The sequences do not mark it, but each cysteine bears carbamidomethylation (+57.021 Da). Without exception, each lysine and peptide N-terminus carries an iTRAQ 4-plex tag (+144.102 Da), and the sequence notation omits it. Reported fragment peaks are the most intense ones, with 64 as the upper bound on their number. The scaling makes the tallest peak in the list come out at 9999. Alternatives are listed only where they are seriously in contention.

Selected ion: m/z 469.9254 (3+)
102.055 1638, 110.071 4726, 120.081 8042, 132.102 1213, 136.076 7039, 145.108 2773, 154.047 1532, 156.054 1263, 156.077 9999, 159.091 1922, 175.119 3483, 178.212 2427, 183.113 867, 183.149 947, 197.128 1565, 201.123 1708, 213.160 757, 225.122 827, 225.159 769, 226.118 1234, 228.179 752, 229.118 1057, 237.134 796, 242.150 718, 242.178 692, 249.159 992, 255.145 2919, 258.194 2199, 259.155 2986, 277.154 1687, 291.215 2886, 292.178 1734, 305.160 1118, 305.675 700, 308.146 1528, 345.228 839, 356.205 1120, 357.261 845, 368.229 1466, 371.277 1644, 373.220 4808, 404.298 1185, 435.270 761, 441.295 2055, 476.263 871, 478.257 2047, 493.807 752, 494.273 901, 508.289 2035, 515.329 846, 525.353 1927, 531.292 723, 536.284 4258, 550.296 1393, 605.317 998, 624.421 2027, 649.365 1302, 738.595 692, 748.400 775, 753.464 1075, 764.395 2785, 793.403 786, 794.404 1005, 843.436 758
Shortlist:
1) LDYLDLYLVH - confident, 99%
Matched intensity: 40%
Backbone bonds with an ion: 9 of 9
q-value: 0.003
Observed mass: 1406.754 Da
Termini: one end was not made by the enzyme
Residues the ladder does not order: none
Peak annotations:
102.055 1638 = none, 110.071 4726 = imm. H, 120.081 8042 = none, 132.102 1213 = none, 136.076 7039 = imm. Y, 145.108 2773 = intact tag, 154.047 1532 = none, 156.054 1263 = none, 156.077 9999 = y1, 159.091 1922 = none, 175.119 3483 = none, 178.212 2427 = none, 183.113 867 = none, 183.149 947 = none, 197.128 1565 = none, 201.123 1708 = none, 213.160 757 = none, 225.122 827 = none, 225.159 769 = none, 226.118 1234 = none, 228.179 752 = none, 229.118 1057 = none, 237.134 796 = y2-H2O, 242.150 718 = none, 242.178 692 = none, 249.159 992 = none, 255.145 2919 = y2, 258.194 2199 = b1, 259.155 2986 = none, 277.154 1687 = none, 291.215 2886 = none, 292.178 1734 = none, 305.160 1118 = none, 305.675 700 = none, 308.146 1528 = none, 345.228 839 = a2, 356.205 1120 = none, 357.261 845 = none, 368.229 1466 = y3, 371.277 1644 = none, 373.220 4808 = b2, 404.298 1185 = none, 435.270 761 = none, 441.295 2055 = none, 476.263 871 = none, 478.257 2047 = none, 493.807 752 = none, 494.273 901 = none, 508.289 2035 = a3, 515.329 846 = none, 525.353 1927 = none, 531.292 723 = y4, 536.284 4258 = b3, 550.296 1393 = none, 605.317 998 = none, 624.421 2027 = none, 649.365 1302 = b4, 738.595 692 = none, 748.400 775 = none, 753.464 1075 = none, 764.395 2785 = b5, 793.403 786 = none, 794.404 1005 = none, 843.436 758 = none

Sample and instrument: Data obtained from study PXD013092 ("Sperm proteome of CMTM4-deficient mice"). Sample origin: Mus musculus. Recorded for this sample: material: sperm; itraq mix: Cmtm4 knockout and wild type. Enzymatic digestion was performed using trypsin. The spectra were recorded on Q Exactive.